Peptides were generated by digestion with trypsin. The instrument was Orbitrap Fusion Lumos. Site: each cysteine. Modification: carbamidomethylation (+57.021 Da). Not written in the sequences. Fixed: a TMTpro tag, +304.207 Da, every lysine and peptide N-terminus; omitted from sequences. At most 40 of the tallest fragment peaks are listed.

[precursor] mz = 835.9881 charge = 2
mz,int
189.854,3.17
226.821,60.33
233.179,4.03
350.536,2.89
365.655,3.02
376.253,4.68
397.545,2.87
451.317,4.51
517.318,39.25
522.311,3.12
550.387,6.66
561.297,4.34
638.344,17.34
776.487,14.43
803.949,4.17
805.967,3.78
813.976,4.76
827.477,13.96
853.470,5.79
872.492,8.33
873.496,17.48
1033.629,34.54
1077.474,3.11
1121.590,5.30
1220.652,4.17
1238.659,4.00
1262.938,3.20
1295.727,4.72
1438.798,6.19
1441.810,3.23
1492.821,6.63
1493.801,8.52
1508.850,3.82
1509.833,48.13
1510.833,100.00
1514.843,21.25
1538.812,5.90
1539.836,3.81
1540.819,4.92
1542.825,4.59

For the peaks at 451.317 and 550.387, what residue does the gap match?
Taking the difference yields 99.070, in agreement with valine (V), residue mass 99.068.

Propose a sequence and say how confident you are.
AFDTRPEVK
How sure: 98%

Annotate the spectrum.
517.318 = y6++; 1033.629 = y6; 638.344 = b3; 776.487 = y4; 827.477 = parent-NH3++; 550.387 = y2; 1121.590 = b7; 1295.727 = y8; 376.253 = b1; 451.317 = y1; 561.297 = b7++; 1220.652 = b8

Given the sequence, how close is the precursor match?
The calculated m/z equals 835.9897; accordingly, the error equals -1.9 ppm.

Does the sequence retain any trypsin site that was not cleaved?
None present.

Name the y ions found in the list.
y1, y2, y4, y6 and y8.

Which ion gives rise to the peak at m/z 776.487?
You are looking at y4 at m/z 776.487, which corresponds to the last 4 residues (PEVK), charge 1+.